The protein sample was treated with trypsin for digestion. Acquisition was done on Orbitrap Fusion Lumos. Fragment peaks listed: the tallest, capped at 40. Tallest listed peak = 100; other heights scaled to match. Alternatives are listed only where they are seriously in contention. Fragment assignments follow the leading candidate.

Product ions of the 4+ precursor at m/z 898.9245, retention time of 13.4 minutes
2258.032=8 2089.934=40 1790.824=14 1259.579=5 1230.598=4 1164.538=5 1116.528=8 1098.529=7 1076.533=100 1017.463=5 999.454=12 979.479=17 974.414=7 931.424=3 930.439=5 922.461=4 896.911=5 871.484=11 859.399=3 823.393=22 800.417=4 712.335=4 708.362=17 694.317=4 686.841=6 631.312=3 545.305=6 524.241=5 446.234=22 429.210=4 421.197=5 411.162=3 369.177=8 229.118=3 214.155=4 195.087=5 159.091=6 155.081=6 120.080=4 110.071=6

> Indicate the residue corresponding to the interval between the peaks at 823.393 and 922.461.
The interval measures 99.068 and matches valine (V), residue mass 99.068.

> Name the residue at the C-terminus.
R (arginine).

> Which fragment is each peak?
{"imm H": 110.07, "imm F": 120.08, "internal PG": 155.08, "imm W": 159.09, "b2": 195.09, "internal DL": 229.12, "internal PGVD": 369.18, "b4": 411.16, "b8-18^2+": 421.20, "y4-17": 429.21, "y4": 446.23, "b5": 524.24, "y5": 545.31, "internal PGVDYV": 631.31, "b7-18": 694.32, "y6": 708.36, "b7": 712.34, "y7": 823.39, "b8": 859.40, "y8": 922.46, "b9": 930.44, "y9": 979.48, "b10-18": 999.45, "b10": 1017.46, "y10": 1076.53, "b11-18": 1098.53, "b11": 1116.53, "y12-18": 1230.60, "b16": 1790.82, "b19": 2089.93, "b21": 2258.03}

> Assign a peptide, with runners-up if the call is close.
HGTDLSTFASVWC(+57.02)ATRPSDPASATPGVDYVPSSR - firm, 99%

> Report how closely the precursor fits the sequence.
The calculated m/z equals 898.9245; accordingly, the error equals 0.0 ppm.

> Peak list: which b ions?
b2, b4, b5, b7, b8, b9, b10, b11, b16, b19 and b21.